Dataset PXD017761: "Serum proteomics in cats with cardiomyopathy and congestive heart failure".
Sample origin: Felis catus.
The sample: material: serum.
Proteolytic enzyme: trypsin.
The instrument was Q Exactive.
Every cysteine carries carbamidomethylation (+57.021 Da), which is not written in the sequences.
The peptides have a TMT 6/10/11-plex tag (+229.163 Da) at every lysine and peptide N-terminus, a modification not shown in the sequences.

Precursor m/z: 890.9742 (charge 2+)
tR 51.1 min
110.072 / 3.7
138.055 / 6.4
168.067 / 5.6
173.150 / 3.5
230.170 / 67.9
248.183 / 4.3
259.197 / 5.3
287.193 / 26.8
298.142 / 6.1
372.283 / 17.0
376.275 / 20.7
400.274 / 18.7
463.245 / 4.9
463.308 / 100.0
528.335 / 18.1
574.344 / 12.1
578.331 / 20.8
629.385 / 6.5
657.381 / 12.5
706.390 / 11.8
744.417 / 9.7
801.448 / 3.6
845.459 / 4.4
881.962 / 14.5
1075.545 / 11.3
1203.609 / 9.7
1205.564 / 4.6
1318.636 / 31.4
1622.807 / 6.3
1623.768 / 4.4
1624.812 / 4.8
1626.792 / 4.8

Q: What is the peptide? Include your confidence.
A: GIQESTTEQN[Deamidated]SK
Probability: 0.99
Other possibilities: none

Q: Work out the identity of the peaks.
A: 230.17 is intact tag | 259.20 is a_1 | 287.19 is b_1 | 372.28 is a_2 | 376.28 is y_1 | 400.27 is b_2 | 463.31 is y_2 | 528.34 is b_3 | 578.33 is y_3 | 629.39 is a_4 | 657.38 is b_4 | 706.39 is y_4 | 744.42 is b_5 | 845.46 is b_6 | 881.96 is prec-H2O++ | 1075.55 is b_8 | 1203.61 is b_9 | 1318.64 is b_10

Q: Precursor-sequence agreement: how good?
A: Error +4.6 ppm vs. calculated m/z 890.9701.

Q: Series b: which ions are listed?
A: b1, b2, b3, b4, b5, b6, b8, b9 and b10.

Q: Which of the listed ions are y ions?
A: y1, y2, y3 and y4.

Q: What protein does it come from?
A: Ig kappa chain (A0A291NH26), residues 184 to 195 (other genes whose proteins hold it: 37).